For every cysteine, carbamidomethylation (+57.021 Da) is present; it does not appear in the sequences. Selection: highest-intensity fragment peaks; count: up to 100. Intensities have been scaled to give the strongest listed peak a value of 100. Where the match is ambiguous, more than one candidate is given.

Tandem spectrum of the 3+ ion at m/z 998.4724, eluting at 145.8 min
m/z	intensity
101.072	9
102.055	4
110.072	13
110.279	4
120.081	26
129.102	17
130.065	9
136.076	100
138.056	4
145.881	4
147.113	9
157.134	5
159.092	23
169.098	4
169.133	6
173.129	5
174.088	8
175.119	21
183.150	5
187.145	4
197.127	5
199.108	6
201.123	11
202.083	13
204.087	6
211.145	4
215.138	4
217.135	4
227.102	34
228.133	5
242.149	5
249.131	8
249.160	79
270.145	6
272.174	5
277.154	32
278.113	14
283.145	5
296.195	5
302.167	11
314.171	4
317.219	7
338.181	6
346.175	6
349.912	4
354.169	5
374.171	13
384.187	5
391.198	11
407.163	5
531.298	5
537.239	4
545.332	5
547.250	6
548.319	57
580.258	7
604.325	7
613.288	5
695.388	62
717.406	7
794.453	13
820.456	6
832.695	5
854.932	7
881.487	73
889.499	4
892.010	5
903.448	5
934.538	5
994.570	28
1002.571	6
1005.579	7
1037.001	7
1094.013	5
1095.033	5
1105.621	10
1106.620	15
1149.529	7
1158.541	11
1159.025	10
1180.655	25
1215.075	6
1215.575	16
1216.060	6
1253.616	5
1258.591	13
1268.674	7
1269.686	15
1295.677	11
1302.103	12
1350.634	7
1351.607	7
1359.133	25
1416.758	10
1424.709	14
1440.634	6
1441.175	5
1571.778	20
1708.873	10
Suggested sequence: IYNSSLEDEFSHFEDWLSVFPLYR
Assignment confidence: confident
Share of listed intensity explained: 65%; Protein match: Fer-1-like protein 4 (Fer1l4, A3KGK3); Observed mass: 2992.395 Da
Labelled peaks:
136.076	Imm-Y
249.160	a2
881.487	y7
695.388	y5
548.319	y4
277.154	b2
994.570	y8
120.081	Imm-F
1359.133	y22^2+
1180.655	y9
159.092	Imm-W
175.119	y1
1571.778	y12
1215.575	y19^2+ iso1
1424.709	y11
278.113	int(YN)
794.453	y6
110.072	Imm-H
202.083	int(NS)
374.171	b3-NH3
1258.591	y20^2+
1302.103	y21^2+
1295.677	y10
391.198	b3
1158.541	y18^2+
201.123	int(SL)
174.088	int(NS-CO)
854.932	y13^2+
1149.529	y18-H2O^2+
338.181	y2
1215.075	y19^2+
547.250	b5-H2O
173.129	int(SL-CO)
1094.013	y17^2+
183.150	int(PL-CO)
211.145	int(PL)
102.055	Imm-E

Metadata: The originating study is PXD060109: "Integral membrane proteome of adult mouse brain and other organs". Sample source (organism): Mus musculus. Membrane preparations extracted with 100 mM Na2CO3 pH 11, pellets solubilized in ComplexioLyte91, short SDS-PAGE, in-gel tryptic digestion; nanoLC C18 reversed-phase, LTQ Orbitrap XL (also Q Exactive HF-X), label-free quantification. Experimental condition: genotype: wild type; material: bladder; extract: integral membrane fraction (carbonate-extracted); time: adult. Digestion protease: trypsin.